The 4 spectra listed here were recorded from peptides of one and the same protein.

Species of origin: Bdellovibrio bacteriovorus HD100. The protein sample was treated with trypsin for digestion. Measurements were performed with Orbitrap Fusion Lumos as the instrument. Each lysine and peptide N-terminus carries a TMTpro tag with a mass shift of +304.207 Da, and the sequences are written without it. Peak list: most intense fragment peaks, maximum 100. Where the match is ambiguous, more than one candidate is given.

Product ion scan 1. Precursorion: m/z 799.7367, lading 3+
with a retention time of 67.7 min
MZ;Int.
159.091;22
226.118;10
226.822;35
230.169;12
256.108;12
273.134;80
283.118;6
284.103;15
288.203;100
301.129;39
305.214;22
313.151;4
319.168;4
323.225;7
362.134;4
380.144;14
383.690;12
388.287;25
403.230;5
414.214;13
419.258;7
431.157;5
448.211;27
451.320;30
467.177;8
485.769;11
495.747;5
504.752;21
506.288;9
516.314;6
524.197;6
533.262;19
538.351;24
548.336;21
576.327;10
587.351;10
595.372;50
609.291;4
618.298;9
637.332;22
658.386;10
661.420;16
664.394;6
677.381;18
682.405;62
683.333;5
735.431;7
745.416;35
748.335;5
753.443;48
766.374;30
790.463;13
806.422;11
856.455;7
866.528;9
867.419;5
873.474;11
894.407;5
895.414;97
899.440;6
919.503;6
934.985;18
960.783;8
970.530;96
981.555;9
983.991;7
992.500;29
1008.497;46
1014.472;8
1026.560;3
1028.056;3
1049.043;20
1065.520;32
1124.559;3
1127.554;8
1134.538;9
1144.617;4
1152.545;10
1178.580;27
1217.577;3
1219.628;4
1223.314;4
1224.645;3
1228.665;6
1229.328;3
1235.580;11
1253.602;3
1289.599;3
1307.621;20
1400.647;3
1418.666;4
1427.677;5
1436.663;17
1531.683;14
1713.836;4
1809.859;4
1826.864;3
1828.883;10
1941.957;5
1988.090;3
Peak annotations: 451.320 -> y1, 538.351 -> y2, 595.372 -> y3, 682.405 -> y4, 753.443 -> y5, 866.528 -> y6, 981.555 -> y7, 1144.617 -> y8, 419.258 -> b1, 506.288 -> b2, 637.332 -> b3, 766.374 -> b4, 895.414 -> b5, 1008.497 -> b6, 1065.520 -> b7, 1152.545 -> b8, 1253.602 -> b9, 1531.683 -> b11, 664.394 -> y4-H2O, 735.431 -> y5-H2O, 1134.538 -> b8-H2O, 1235.580 -> b9-H2O, 867.419 -> a5, 1124.559 -> a8, 362.134 -> int(TYD-H2O), 380.144 -> int(TYD), 467.177 -> int(STYD), 305.214 -> whole tag
Match: NSMEELGSTYDIASGSK
Match probability: 90%

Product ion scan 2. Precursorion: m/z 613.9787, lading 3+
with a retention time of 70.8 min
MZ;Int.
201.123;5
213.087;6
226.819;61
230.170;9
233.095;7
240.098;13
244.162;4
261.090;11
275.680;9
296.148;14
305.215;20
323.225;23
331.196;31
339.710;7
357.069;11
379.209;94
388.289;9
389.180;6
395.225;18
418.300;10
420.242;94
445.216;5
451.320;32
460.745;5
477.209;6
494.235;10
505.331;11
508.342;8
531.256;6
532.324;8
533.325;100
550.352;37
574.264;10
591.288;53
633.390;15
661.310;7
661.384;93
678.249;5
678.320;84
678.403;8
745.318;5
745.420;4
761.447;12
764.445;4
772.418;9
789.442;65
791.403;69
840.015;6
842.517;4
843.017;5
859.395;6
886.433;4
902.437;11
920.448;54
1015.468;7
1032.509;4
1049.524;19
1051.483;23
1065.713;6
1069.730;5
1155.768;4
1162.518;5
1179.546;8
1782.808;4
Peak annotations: 379.209 -> y3, 494.235 -> y4, 591.288 -> y5, 296.148 -> y5(2+), 678.320 -> y6, 791.403 -> y7, 920.448 -> y8, 1051.483 -> y9, 1179.546 -> y10, 420.242 -> b1, 533.325 -> b2, 661.384 -> b3, 789.442 -> b4, 1049.524 -> b6, 477.209 -> y4-NH3, 574.264 -> y5-NH3, 902.437 -> y8-H2O, 1162.518 -> y10-NH3, 772.418 -> b4-NH3, 505.331 -> a2, 633.390 -> a3, 761.447 -> a4, 201.123 -> int(IS), 213.087 -> int(PD), 233.095 -> int(ME-CO), 261.090 -> int(ME), 305.215 -> whole tag
Match: DLQQMEISPDGFR
Match probability: 99%

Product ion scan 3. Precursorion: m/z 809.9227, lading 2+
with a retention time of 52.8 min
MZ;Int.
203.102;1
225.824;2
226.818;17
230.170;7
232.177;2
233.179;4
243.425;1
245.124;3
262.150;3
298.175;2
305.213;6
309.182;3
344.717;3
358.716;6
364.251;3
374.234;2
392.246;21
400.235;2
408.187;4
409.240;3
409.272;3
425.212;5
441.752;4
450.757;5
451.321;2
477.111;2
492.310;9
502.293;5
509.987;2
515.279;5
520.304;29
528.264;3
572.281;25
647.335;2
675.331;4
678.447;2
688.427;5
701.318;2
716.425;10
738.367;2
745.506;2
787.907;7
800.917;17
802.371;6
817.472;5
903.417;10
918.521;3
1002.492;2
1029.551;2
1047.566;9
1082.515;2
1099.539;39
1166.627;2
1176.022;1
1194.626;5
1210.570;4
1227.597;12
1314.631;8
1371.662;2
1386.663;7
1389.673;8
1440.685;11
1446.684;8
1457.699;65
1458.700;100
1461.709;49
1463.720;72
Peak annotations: 262.150 -> y2, 425.212 -> y3, 572.281 -> y4, 701.318 -> y5, 802.371 -> y6, 903.417 -> y7, 1002.492 -> y8, 1099.539 -> y9, 1227.597 -> y10, 392.246 -> b1, 520.304 -> b2, 716.425 -> b4, 817.472 -> b5, 918.521 -> b6, 1047.566 -> b7, 1194.626 -> b8, 245.124 -> y2-NH3, 408.187 -> y3-NH3, 1082.515 -> y9-NH3, 1210.570 -> y10-NH3, 502.293 -> b2-H2O, 1029.551 -> b7-H2O, 364.251 -> a1, 492.310 -> a2, 688.427 -> a4, 1166.627 -> a8, 800.917 -> precursor-H2O(2+), 298.175 -> int(PVT), 528.264 -> int(PVTTE), 675.331 -> int(PVTTEF), 305.213 -> whole tag
Match: SQPVTTEFYSR
Match probability: 99%

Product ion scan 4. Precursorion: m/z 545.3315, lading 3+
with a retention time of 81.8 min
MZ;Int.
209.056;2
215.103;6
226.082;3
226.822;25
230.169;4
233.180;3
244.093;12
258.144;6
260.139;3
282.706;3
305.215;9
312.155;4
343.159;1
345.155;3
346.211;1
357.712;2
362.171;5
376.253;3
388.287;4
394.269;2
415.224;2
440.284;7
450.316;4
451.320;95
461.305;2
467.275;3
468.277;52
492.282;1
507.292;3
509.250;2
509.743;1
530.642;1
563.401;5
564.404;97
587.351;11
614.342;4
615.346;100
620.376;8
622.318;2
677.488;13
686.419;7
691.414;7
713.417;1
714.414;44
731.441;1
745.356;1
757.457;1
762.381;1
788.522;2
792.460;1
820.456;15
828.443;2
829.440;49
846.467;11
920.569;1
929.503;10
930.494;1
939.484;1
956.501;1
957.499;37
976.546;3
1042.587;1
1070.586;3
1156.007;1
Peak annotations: 451.320 -> y1, 564.404 -> y2, 282.706 -> y2(2+), 677.488 -> y3, 920.569 -> y5, 468.277 -> b1, 615.346 -> b2, 714.414 -> b3, 829.440 -> b4, 957.499 -> b5, 1070.586 -> b6, 788.522 -> y4-NH3, 939.484 -> b5-H2O, 440.284 -> a1, 587.351 -> a2, 686.419 -> a3, 929.503 -> a5, 1042.587 -> a6, 215.103 -> int(VD), 244.093 -> int(DQ), 343.159 -> int(VDQ), 362.171 -> int(FVD), 305.215 -> whole tag
Match: YFVDQIIK
Match probability: 99%

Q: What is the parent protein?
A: Uncharacterized protein (Bd2680, Q6MJT8).